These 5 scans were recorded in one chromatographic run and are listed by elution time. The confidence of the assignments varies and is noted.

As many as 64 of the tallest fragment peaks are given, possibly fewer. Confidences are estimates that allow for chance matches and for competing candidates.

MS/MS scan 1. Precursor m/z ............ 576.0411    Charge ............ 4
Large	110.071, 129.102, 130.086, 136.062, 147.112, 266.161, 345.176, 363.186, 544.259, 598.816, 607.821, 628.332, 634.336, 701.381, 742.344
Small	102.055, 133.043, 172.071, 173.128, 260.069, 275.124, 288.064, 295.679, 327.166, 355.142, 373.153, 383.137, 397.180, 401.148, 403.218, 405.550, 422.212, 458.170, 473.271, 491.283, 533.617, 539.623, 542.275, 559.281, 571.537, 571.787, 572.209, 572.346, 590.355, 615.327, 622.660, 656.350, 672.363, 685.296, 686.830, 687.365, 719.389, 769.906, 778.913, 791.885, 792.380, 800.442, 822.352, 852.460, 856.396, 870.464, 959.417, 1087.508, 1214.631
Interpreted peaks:
y1+ +K 147.112
y3+ +SE 363.186
y4+ +K 491.283
y5+ +V 590.355
y5++ 295.679
y6+ +E 719.389
y12+ 1214.631
y12++ 607.821
y12+++ 405.550
y15+++ +HHK 539.623
y17+++ +NI 615.327
y18+++ +G 634.336
b3+ +C[Pyro-carbamidomethyl]GS 288.064
b4+ +L 401.148
b5+ +G 458.170
b6+ +N 572.209
b7+ +I 685.296
b8+ +H 822.352
b9+ +H 959.417
b10+ +K 1087.508
b10++ 544.259
b15++ 742.344
b16++ +V 791.885
b17++ +E 856.396
y1-H2O+ 129.102
y1-NH3+ 130.086
y3-H2O+ 345.176
y4-H2O+ 473.271
y5-H2O+ 572.346
y6-H2O+ 701.381
y7-H2O+ 800.442
y12-H2O++ 598.816
b4-H2O+ 383.137
a3+ 260.069
a4+ 373.153
precursor-H2O++++ 571.537
precursor-NH3++++ 571.787
internal-GN 172.071
internal-HK 266.161
internal-HH 275.124
internal-PGGGQ 397.180
internal-HHK 403.218
internal-GNIH 422.212
imm E 102.055
imm H 110.071
b16++ isotope 792.380
Assignment: C[Pyro-carbamidomethyl]GSLGNIHHKPGGGQVEVKSEK, probability 0.70
Observed mass: 2300.135 Da

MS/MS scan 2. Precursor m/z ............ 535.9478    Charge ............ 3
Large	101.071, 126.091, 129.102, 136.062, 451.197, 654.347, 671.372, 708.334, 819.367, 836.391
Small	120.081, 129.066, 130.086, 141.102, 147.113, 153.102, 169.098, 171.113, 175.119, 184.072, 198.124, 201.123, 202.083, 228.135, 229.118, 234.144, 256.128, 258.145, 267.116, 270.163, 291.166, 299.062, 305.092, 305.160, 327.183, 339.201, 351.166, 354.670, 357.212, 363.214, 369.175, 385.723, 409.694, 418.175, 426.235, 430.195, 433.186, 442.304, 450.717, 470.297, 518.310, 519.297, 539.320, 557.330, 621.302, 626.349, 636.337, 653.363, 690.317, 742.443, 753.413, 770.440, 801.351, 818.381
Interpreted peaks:
y1+ +K 147.113
y2+ +S 234.144
y3+ +G 291.166
y4+ +C[Carbamidomethyl] 451.197
y5+ +K[Acetyl] 621.302
y6+ +S 708.334
y6++ 354.670
y7+ +Q 836.391
b3+ +KLD 357.212
b4+ +L 470.297
b5+ +S 557.330
b6+ +N 671.372
b7+ +V 770.440
b7++ 385.723
y1-H2O+ 129.102
y1-NH3+ 130.086
y4-H2O+ 433.186
y6-H2O+ 690.317
y7-H2O+ 818.381
y7-NH3+ 819.367
y7-H2O++ 409.694
b3-H2O+ 339.201
b5-H2O+ 539.320
b5-H2O++ 270.163
b6-H2O+ 653.363
b6-NH3+ 654.347
b6-H2O++ 327.183
b7-NH3+ 753.413
a4+ 442.304
a7+ 742.443
internal-SN-H2O 184.072
internal-LS 201.123
internal-SN 202.083
internal-VQ 228.135
internal-LD 229.118
internal-SK[Acetyl] 258.145
internal-C[Carbamidomethyl]GS 305.092
internal-SK[Acetyl]C[Carbamidomethyl] 418.175
internal-DLSN 430.195
imm Q 101.071
imm K(ac)-NH3 126.091
Assignment: KLDLSNVQSK[Acetyl]C[Carbamidomethyl]GSK, probability 0.90
From protein: Microtubule-associated protein tau (MAPT, P10636) | Protein positions: 598-611 | Observed mass: 1604.822 Da | Residues whose order the peaks leave open: K1-D3

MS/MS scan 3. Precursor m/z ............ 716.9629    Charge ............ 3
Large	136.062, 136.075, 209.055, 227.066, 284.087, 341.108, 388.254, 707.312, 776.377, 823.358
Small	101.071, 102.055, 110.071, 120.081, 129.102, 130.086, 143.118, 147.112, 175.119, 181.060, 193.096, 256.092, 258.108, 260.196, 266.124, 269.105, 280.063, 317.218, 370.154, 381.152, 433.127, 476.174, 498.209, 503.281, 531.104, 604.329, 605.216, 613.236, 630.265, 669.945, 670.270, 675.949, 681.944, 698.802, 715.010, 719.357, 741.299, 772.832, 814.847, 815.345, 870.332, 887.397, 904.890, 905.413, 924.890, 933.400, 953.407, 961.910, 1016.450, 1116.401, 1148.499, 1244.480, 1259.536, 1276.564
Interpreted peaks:
y1+ +K 147.112
y2+ +L 260.196
y3+ +G 317.218
y4+ +A 388.254
y5+ +D 503.281
y6+ +T 604.329
y7+ +D 719.357
y8+ +G 776.377
y9+ +E 905.413
y11+ +DQ 1148.499
y12+ +Q 1276.564
y13++ +H 707.312
y14++ +M 772.832
y15++ +T 823.358
y16++ +Y 904.890
y17++ +G 933.400
y18++ +G 961.910
b2+ +DQ[Ammonia-loss] 227.066
b3+ +G 284.087
b4+ +G 341.108
b6+ +YT 605.216
b10+ 1116.401
y1-H2O+ 129.102
y1-NH3+ 130.086
y10-NH3+ 1016.450
y12-NH3+ 1259.536
y12-NH3++ 630.265
y13-NH3++ 698.802
y15-NH3++ 814.847
y17-NH3++ 924.890
b2-H2O+ 209.055
a3+ 256.092
internal-QE 258.108
internal-HQ 266.124
internal-MH 269.105
internal-TMH 370.154
internal-HQD 381.152
internal-TMHQ 498.209
imm Q 101.071
imm E 102.055
imm H 110.071
imm Y 136.075
y15-NH3++ isotope 815.345
Assignment: DQ[Ammonia-loss]GGYTMHQDQEGDTDAGLK, probability 0.75
Observed mass: 2147.867 Da

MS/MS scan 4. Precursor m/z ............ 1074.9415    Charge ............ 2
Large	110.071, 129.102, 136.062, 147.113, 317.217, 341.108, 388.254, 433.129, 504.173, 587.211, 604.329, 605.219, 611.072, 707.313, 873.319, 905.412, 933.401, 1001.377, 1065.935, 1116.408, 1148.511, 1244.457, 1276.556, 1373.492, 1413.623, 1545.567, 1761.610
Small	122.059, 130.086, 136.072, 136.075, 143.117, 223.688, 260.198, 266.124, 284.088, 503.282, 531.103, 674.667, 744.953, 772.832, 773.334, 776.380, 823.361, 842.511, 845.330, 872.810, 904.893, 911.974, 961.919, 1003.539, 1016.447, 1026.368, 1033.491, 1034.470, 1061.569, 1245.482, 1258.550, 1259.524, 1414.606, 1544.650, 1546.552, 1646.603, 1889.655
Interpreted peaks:
y1+ +K 147.113
y2+ +L 260.198
y3+ +G 317.217
y4+ +A 388.254
y5+ +D 503.282
y6+ +T 604.329
y8+ +GD 776.380
y9+ +E 905.412
y10+ +Q 1033.491
y11+ +D 1148.511
y12+ +Q 1276.556
y13+ +H 1413.623
y13++ 707.313
y14+ +M 1544.650
y14++ 772.832
y15++ +T 823.361
y16++ +Y 904.893
y17++ +G 933.401
y18++ +G 961.919
b3+ +DQ[Ammonia-loss]G 284.088
b4+ +G 341.108
b5+ +Y 504.173
b6+ +T 605.219
b8+ +MH 873.319
b9+ +Q 1001.377
b10+ +D 1116.408
b11+ +Q 1244.457
b12+ +E 1373.492
b14+ +GD 1545.567
b15+ +T 1646.603
b16+ +D 1761.610
b18+ +AG 1889.655
y1-H2O+ 129.102
y1-NH3+ 130.086
y10-NH3+ 1016.447
y12-H2O+ 1258.550
y12-NH3+ 1259.524
b6-H2O+ 587.211
b16-NH3++ 872.810
precursor-H2O++ 1065.935
internal-HQ 266.124
imm H 110.071
imm Y 136.075
y14++ isotope 773.334
Assignment: DQ[Ammonia-loss]GGYTMHQDQEGDTDAGLK, probability 0.75
Observed mass: 2147.868 Da

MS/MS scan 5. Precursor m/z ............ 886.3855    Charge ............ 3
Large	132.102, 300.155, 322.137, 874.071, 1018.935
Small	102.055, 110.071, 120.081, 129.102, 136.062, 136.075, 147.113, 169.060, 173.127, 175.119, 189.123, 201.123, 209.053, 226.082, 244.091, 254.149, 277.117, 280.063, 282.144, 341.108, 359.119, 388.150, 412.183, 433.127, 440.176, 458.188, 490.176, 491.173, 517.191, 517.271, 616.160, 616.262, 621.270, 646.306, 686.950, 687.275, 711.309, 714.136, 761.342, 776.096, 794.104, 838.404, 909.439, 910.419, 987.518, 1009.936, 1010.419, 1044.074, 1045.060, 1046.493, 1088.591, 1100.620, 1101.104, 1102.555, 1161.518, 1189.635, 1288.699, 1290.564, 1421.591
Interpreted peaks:
y1+ +R 175.119
y5+ 517.271
y8+ +GTY 838.404
y9+ +A 909.439
y10+ +H 1046.493
y11+ +D 1161.518
y12+ +E 1290.564
y13+ +M 1421.591
y13++ 711.309
y18-H2O++ 1018.935
internal-GTY 322.137
imm E 102.055
imm H 110.071
imm F 120.081
imm Y 136.075
Assignment: M[Oxidation]AEPRQ[Deamidated]EFEVMEDHAGTYGLGDR via the M+2 peak, probability 0.70 or M[Oxidation]AEPRQEFEVMEDHAGTYGLGDR via the M+3 peak, probability 0.15
From protein: Microtubule-associated protein tau (MAPT, P10636) | Protein positions: 1-23 | Observed mass: 2656.135 Da (M+2 peak)

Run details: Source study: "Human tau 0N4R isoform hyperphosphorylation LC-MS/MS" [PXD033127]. The sample under study is from Homo sapiens. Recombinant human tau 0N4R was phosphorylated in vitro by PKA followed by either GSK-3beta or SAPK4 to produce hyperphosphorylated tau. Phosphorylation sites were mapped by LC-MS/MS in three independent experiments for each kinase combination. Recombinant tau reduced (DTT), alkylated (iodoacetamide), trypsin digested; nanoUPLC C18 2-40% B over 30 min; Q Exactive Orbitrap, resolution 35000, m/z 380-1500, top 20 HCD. The sample: material: recombinant tau 0N4R protein; genotype: wild type tau; treatment: PKA then GSK-3beta phosphorylation. Proteins were proteolysed with trypsin. The instrument in this experiment was Q Exactive.